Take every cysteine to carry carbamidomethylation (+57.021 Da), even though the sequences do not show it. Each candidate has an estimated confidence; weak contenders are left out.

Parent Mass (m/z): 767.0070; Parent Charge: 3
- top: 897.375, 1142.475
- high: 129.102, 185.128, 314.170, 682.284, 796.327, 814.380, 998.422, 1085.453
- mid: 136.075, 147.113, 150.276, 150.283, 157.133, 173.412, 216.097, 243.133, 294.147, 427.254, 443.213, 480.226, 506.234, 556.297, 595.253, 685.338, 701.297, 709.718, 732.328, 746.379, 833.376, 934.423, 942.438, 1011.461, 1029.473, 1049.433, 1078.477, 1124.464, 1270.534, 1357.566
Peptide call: IAELEEEQSQGSTTNSDWM[+15.9949]K
Chance of being right: 99%
Molecular formula: C94H147N25O40S; Calculated mass: 2297.9958 Da; Mass error: +1.5 ppm; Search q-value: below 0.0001; Protein: Microtubule-associated protein 1B (MAP1B, P46821); Location: 328-347; Species: Homo sapiens; Precursor neutral mass: 2297.999 Da
Assignments: 129.102 (y1-H2O); 147.113 (y1); 157.133 (a2); 185.128 (b2); 216.097 (int. QS); 243.133 (int. EL); 294.147 (y2); 314.170 (b3); 427.254 (b4); 443.213 (int. AELE); 480.226 (y3); 556.297 (b5); 595.253 (y4); 682.284 (y5); 685.338 (b6); 732.328 (y6-CH4SO); 796.327 (y6); 814.380 (b7); 833.376 (y7-CH4SO); 897.375 (y7); 934.423 (y8-CH4SO); 942.438 (b8); 998.422 (y8); 1011.461 (b9-H2O); 1029.473 (b9); 1049.433 (y18-NH3 2+); 1078.477 (y10-CH4SO); 1085.453 (y9); 1124.464 (y10-H2O); 1142.475 (y10); 1270.534 (y11); 1357.566 (y12)

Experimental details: organism=Homo sapiens. Proteolysis was carried out with trypsin. Note that the data were acquired on Orbitrap Fusion with HCD fragmentation.